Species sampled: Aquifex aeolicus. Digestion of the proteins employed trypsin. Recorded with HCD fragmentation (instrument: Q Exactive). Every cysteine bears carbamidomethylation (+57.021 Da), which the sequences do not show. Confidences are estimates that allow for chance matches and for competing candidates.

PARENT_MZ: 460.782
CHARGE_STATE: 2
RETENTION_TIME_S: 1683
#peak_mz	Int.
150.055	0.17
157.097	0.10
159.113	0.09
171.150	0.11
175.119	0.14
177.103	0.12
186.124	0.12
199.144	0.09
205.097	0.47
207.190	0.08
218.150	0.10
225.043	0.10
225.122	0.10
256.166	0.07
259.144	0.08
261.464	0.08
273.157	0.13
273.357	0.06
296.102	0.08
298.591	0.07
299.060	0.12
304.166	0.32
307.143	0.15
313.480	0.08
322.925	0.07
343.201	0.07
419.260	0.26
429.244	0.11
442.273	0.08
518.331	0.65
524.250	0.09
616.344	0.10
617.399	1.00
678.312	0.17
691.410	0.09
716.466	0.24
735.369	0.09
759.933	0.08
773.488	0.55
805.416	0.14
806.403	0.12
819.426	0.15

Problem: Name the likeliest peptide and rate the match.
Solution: FGVVVSGKK
Match probability: 99%
Not ruled out: none close

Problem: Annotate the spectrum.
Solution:
419.260 y4
518.331 y5
617.399 y6
716.466 y7
773.488 y8
205.097 b2
304.166 b3
177.103 a2
157.097 int(GV)
171.150 int(VV-CO)
186.124 int(GK)
199.144 int(VV)
256.166 int(GVV)
273.157 int(SGK)

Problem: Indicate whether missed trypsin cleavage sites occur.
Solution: 1, located after K8.

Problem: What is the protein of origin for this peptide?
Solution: Small ribosomal subunit protein uS4 (rpsD, O66484), residues 15 to 23.

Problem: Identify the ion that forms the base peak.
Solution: Peak m/z 617.399 -> y6: the last 6 residues (VVSGKK), charge 1+.